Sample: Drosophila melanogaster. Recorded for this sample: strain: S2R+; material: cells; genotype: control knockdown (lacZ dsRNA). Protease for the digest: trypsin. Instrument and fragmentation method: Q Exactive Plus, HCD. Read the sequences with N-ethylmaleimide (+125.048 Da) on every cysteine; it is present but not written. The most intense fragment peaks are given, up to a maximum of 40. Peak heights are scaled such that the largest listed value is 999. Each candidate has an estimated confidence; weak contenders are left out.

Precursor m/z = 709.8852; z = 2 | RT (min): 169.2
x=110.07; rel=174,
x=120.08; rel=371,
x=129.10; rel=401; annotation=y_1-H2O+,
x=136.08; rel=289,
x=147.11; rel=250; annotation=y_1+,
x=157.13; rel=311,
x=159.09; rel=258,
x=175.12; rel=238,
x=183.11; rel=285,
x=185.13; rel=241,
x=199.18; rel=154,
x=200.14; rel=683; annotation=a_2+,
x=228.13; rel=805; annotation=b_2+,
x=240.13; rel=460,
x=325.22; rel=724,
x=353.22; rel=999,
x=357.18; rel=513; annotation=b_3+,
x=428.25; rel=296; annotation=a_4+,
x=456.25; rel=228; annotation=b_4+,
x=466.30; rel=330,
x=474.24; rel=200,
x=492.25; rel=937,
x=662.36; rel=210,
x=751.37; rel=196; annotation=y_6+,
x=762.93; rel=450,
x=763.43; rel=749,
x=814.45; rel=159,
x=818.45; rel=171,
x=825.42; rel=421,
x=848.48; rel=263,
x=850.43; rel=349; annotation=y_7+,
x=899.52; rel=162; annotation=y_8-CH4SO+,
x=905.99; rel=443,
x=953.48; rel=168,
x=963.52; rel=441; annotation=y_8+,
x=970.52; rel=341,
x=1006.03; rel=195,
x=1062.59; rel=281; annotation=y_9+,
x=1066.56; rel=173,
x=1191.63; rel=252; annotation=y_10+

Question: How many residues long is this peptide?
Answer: 12 residues.

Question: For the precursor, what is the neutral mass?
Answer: 1417.756 Da, from (m/z − 1.00728) × 2.

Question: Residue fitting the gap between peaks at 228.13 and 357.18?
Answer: Measured gap 129.05 versus residue mass 129.04: a match to glutamate (E).

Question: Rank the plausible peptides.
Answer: NLEVLVEM(+15.99)QLSK
Probability: 0.90

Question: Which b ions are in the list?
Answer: b2, b3 and b4.

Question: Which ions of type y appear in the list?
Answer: y1, y6, y7, y8, y9 and y10.

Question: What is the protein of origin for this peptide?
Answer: Autophagy-related protein 2 (Atg2, Q9VZX7), residues 1445 to 1456.